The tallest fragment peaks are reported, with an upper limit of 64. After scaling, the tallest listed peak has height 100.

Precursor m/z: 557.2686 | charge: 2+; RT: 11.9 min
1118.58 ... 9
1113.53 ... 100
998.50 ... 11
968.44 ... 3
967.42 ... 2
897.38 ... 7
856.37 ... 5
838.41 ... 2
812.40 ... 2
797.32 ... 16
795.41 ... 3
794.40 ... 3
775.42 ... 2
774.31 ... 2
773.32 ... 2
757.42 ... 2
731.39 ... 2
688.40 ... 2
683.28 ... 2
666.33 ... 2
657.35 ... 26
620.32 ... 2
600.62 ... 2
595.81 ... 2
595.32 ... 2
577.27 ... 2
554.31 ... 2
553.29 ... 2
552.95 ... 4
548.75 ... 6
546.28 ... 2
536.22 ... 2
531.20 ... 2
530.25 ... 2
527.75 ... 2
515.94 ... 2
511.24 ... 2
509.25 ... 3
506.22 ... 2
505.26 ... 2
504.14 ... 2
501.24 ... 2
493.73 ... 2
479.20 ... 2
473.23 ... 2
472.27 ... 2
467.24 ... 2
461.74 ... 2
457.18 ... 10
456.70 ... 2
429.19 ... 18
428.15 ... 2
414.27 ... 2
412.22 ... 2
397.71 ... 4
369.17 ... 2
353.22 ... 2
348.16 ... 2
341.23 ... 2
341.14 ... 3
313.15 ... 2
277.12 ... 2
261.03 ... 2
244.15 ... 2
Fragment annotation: 1113.53: precursor, 657.35: y6, 429.19: a4, 797.32: b7, 998.50: y9, 457.18: b4, 548.75: precursor-NH3 2+, 397.71: y7 2+, 341.14: internal PEN, 536.22: b5-H2O, 683.28: b6, 967.42: b9
Ranking:
  DGFHPENVAK [0.99]
Backbone bonds with an ion: 6 of 9 | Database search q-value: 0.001 | Protein: Bifunctional protein FolD (folD, B2UM17) | Measured neutral mass: 1112.523 Da

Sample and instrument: organism=Akkermansia muciniphila ATCC BAA-835. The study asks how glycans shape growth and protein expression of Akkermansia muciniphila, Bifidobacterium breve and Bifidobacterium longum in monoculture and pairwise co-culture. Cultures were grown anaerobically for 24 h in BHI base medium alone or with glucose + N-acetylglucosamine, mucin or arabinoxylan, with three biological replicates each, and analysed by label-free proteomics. Recorded for this sample: strain: ATCC BAA-835; treatment: monoculture; medium: BHI base medium; material: cell pellet; time: 24 h. The protein sample was treated with trypsin for digestion. Data were collected on timsTOF Pro.